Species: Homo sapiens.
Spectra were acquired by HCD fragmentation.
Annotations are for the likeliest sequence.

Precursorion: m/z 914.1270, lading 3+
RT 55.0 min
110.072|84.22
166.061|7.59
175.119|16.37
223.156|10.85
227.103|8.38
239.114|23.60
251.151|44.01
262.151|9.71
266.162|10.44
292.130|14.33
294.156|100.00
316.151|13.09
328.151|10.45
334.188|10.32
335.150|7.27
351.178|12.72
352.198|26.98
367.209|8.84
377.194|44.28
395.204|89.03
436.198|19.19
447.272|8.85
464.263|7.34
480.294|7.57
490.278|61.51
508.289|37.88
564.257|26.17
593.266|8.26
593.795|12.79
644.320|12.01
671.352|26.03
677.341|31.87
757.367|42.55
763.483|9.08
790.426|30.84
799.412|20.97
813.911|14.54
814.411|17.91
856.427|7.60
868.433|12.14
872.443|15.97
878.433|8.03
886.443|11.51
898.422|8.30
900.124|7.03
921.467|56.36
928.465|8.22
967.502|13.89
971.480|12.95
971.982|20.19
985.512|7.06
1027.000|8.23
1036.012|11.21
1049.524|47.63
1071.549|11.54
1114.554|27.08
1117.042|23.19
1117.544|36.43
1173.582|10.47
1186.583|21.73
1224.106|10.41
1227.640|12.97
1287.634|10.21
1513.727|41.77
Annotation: 175.12 [y1]; 335.15 [y2]; 436.20 [y3]; 564.26 [y4]; 677.34 [y5]; 790.43 [y6]; 921.47 [y7]; 1049.52 [y8]; 1186.58 [y9]; 593.80 [y9++]; 1287.63 [y10]; 644.32 [y10++]; 1513.73 [y12]; 757.37 [y12++]; 813.91 [y13++]; 878.43 [y14++]; 971.48 [y16++]; 1117.04 [y18++]; 1173.58 [y19++]; 1224.11 [y20++]; 294.16 [b2]; 395.20 [b3]; 508.29 [b4]; 671.35 [b5]; 799.41 [b6]; 886.44 [b7]; 985.51 [b8]; 1114.55 [b9]; 1227.64 [b10]; 1027.00 [y17-NH3++]; 377.19 [b3-H2O]; 490.28 [b4-H2O]; 868.43 [b7-H2O]; 967.50 [b8-H2O]; 266.16 [a2]; 367.21 [a3]; 480.29 [a4]; 227.10 [PE internal]; 239.11 [HT internal]; 292.13 [YQ internal]; 316.15 [SVE internal]; 328.15 [PET internal]; 334.19 [HTI-H2O internal]; 352.20 [HTI internal]; 593.27 [PETHQ internal]; 110.07 [immonium H]; 814.41 [y13++ isotope]; 971.98 [y16++ isotope]; 1117.54 [y18++ isotope]
Match: (+43.01)-LHTIYQSVELPETHQMLLQTC(+57.02)R
Conf.: 99%
Calculated mass: 2739.3473 Da | Mass error: +4.3 ppm | Species: Homo sapiens | Order not fixed by the main ion series: L1-H2, P11-E12